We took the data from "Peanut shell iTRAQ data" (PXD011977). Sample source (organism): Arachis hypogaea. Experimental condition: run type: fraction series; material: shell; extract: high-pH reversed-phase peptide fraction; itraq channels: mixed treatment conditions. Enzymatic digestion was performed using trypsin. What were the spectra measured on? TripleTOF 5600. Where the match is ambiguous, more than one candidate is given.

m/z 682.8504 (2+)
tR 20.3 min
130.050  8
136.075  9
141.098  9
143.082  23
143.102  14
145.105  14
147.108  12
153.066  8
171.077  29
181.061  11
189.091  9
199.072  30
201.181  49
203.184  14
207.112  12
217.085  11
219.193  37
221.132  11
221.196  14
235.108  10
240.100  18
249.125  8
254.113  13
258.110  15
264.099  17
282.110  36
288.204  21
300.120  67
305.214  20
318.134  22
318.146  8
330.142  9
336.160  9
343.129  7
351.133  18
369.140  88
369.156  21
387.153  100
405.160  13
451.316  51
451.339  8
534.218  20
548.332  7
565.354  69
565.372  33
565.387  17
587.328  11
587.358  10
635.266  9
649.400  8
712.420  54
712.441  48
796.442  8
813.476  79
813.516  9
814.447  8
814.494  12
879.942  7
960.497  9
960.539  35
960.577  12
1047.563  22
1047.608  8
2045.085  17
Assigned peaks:
130.050  b1
199.072  b2-18
207.112  int(SF-28)
217.085  b2
235.108  int(SF)
300.120  b3-18
305.214  cleaved tag
318.134  b3
387.153  b4-18
405.160  b4
451.316  y1
534.218  b5-18
548.332  y2-17
565.354  y2
635.266  b6-18
712.420  y3
796.442  y4-17
813.476  y4
960.539  y5
1047.563  y6
Best hit: (ac)-SSTSFTFNK(itraq8) (99%)
Modifications: acetylation on the N-terminus and an iTRAQ 8-plex tag on K9 | Calculated monoisotopic mass: 1363.6927 Da | Share of listed intensity explained: 46% | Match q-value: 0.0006 | Measured neutral mass: 1363.686 Da